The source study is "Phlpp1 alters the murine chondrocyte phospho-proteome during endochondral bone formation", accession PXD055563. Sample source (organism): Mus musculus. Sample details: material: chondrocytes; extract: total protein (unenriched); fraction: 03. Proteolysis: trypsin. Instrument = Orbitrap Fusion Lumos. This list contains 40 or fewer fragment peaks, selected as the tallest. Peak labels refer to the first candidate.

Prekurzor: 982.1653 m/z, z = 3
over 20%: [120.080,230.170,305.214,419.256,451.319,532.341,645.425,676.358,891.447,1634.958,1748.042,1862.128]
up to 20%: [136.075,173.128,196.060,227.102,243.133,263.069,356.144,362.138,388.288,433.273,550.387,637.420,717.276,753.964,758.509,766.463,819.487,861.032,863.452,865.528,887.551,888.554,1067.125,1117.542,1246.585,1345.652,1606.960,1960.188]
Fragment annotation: y1 451.32; y2 550.39; y3 637.42; y4 766.46; y5 865.53; b1 433.27; b3 676.36; b5 891.45; b7 1117.54; b8 1246.59; b9 1345.65; a5 863.45; int(PEE) 356.14; whole tag 305.21
Interpretation: [TMTpro]-QQDSQPEEVMDVLEM[Oxidation]VESVK[TMTpro] (prob. 75%) or [TMTpro]-QQDSQPEEVM[Oxidation]DVLEMVESVK[TMTpro] (prob. 25%)
Protein: Pinin (Pnn, O35691) | Protein's organism: Mus musculus | Precursor neutral mass: 2943.474 Da